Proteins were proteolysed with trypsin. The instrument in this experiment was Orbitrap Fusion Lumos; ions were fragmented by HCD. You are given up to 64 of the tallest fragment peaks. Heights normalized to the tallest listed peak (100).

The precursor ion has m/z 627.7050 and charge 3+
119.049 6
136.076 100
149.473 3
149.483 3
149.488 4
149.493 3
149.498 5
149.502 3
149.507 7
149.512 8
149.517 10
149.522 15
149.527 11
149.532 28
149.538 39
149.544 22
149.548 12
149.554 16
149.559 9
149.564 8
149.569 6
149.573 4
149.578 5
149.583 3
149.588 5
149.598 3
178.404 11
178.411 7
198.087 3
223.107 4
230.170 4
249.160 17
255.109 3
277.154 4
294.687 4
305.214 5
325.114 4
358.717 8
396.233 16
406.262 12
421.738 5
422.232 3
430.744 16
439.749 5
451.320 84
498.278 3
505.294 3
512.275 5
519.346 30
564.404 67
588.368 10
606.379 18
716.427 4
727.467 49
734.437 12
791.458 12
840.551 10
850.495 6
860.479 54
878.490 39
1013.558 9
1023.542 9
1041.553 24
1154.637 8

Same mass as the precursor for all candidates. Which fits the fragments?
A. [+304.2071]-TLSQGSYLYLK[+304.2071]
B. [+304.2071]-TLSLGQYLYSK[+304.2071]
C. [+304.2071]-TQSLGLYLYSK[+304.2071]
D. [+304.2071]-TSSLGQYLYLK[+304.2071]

[+304.2071]-TLSQGSYLYLK[+304.2071] (A). Count the b and y ions that match: 12 for A, 4 for B, 4 for C and 8 for D.

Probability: 99%
Peak labels: [(136.076, "imm(Y)"), (249.160, "int. YL-CO"), (277.154, "int. YL"), (305.214, "cleaved tag"), (406.262, "b1+"), (451.320, "y1+"), (519.346, "b2+"), (564.404, "y2+"), (588.368, "b3-H2O+"), (606.379, "b3+"), (716.427, "b4-H2O+"), (727.467, "y3+"), (734.437, "b4+"), (791.458, "b5+"), (840.551, "y4+"), (850.495, "a6+"), (860.479, "b6-H2O+"), (878.490, "b6+"), (1013.558, "a7+"), (1023.542, "b7-H2O+"), (1041.553, "b7+"), (1154.637, "b8+")]